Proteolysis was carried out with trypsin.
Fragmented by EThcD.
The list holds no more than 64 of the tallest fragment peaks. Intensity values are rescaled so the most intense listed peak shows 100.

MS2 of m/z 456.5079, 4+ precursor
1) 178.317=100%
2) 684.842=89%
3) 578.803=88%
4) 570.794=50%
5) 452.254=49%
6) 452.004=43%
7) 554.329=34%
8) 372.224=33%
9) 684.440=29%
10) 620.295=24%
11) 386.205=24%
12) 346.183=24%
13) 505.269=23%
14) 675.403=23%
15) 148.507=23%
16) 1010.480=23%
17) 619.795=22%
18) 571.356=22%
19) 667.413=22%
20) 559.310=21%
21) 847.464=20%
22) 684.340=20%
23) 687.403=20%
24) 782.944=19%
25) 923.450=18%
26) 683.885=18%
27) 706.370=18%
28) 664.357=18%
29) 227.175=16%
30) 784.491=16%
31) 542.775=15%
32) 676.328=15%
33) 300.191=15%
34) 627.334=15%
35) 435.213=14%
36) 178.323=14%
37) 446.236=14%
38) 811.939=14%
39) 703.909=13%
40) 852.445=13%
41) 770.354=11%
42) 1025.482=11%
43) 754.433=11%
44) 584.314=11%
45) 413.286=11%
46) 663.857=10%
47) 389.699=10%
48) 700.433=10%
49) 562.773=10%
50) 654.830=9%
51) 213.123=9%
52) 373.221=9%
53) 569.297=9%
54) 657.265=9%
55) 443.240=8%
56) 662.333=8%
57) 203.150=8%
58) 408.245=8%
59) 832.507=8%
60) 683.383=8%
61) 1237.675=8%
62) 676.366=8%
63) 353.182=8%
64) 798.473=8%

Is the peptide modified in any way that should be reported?
The answer is no.

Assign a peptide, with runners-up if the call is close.
KGLPTGLFVEHPLTGEK (confident, 99%)

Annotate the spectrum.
{"505.27": "y9²⁺", "578.80": "y10²⁺", "386.21": "y10³⁺", "663.86": "y12²⁺", "570.79": "z10²⁺", "627.33": "z11²⁺", "706.37": "z13²⁺", "554.33": "b6", "667.41": "b7", "203.15": "c2", "413.29": "c4", "571.36": "c6", "684.44": "c7", "703.91": "c13²⁺", "754.43": "c14²⁺", "782.94": "c15²⁺", "847.46": "c16²⁺", "452.00": "parent-H2O⁴⁺", "452.25": "parent-NH3⁴⁺"}